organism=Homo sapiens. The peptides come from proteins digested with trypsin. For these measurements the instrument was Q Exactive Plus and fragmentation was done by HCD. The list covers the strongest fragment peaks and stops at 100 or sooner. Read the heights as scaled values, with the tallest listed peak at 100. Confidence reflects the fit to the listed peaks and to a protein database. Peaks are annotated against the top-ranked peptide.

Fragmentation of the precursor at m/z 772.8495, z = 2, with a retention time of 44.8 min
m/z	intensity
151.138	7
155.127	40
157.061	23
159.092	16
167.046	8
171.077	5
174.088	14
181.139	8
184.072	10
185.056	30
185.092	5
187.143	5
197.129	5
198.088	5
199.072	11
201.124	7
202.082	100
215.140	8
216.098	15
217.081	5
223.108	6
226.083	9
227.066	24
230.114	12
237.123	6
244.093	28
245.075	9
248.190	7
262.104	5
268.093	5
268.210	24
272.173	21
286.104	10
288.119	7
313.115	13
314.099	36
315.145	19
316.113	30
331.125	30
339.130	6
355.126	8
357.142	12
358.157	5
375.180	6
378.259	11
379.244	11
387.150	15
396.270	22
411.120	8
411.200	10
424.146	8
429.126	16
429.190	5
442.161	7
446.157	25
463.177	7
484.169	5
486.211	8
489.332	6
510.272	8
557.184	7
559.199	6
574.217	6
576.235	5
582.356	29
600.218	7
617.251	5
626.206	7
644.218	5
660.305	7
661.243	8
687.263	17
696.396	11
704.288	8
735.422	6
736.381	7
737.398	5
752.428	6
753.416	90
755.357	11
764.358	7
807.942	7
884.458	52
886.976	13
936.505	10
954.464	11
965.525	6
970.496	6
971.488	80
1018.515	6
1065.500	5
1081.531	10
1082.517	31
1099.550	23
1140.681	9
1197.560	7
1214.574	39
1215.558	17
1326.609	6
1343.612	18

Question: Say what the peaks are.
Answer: 202.082 b2+, 753.416 y6+, 971.488 y8+, 884.458 y7+, 155.127 y1+, 1214.574 y10+, 314.099 b3-NH3+, 1082.517 y9-NH3+, 331.125 b3+, 185.056 b2-NH3+, 582.356 y4+, 244.093 NE internal, 446.157 b4+, 227.066 ED-H2O internal, 268.210 y2+, 1099.550 y9+, 396.270 y3+, 315.145 WQ internal, 1343.612 y11+, 159.092 immonium W, 429.126 b4-NH3+, 216.098 QS internal, 174.088 a2+, 313.115 b3-H2O+, 378.259 y3-H2O+, 954.464 y8-NH3+, 379.244 y3-NH3+, 696.396 y5+, 184.072 b2-H2O+, 1081.531 y9-H2O+, 226.083 NE-H2O internal, 245.075 ED internal, 486.211 GNWQ internal, 661.243 b6+, 736.381 y6-NH3+, 557.184 b5-NH3+, 1197.560 y10-NH3+, 574.217 b5+, 1326.609 y11-NH3+, 429.190 NWQ internal, 217.081 ED-CO internal, 644.218 b6-NH3+, 198.088 QS-H2O internal

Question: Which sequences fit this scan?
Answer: SNEDQSMGNWQIK(+8.01)
Confidence: 99%
Close rivals: none in contention

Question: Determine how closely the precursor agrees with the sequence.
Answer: Referenced to the computed m/z of 772.8481, the error is +1.8 ppm.

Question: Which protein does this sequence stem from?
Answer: Prelamin-A/C (LMNA, P02545), residues 458 to 470.